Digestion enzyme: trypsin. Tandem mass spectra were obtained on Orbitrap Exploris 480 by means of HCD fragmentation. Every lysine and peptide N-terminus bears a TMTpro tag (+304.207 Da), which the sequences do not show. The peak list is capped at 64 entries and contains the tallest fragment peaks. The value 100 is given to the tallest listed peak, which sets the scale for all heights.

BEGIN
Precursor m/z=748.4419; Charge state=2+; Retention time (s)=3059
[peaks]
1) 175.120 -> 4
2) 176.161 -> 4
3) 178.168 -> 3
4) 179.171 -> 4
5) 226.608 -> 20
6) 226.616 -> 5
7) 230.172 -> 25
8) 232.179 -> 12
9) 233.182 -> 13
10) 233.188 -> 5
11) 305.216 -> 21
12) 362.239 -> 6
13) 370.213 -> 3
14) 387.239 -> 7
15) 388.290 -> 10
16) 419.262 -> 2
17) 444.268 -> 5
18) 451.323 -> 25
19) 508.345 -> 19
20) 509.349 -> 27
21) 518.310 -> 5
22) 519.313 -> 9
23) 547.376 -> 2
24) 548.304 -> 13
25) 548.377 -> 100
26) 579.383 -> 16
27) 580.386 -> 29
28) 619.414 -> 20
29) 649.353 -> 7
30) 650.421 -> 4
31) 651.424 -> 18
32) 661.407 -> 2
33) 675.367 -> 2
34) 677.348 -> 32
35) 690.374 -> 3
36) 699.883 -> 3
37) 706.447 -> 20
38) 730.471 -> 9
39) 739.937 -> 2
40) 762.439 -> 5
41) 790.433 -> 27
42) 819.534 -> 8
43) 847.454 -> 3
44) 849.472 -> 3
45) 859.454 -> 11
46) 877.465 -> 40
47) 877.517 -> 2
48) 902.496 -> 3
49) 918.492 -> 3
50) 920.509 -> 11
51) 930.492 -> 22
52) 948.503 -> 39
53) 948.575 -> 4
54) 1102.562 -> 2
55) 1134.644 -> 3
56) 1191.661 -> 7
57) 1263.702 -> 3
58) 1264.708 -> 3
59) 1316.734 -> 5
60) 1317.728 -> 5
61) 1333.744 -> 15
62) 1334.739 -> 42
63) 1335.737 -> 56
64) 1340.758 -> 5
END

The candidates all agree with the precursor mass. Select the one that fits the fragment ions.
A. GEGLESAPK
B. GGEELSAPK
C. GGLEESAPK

B

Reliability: almost certain
Peak assignments: tag ion at 305.216 | b1+ at 362.239 | b2+ at 419.262 | y1+ at 451.323 | b3+ at 548.304 | y2+ at 548.377 | y3+ at 619.414 | a4+ at 649.353 | b4+ at 677.348 | y4+ at 706.447 | a5+ at 762.439 | b5+ at 790.433 | y5+ at 819.534 | a6+ at 849.472 | b6-H2O+ at 859.454 | b6+ at 877.465 | a7+ at 920.509 | b7-H2O+ at 930.492 | b7+ at 948.503 | y6+ at 948.575 | y8+ at 1134.644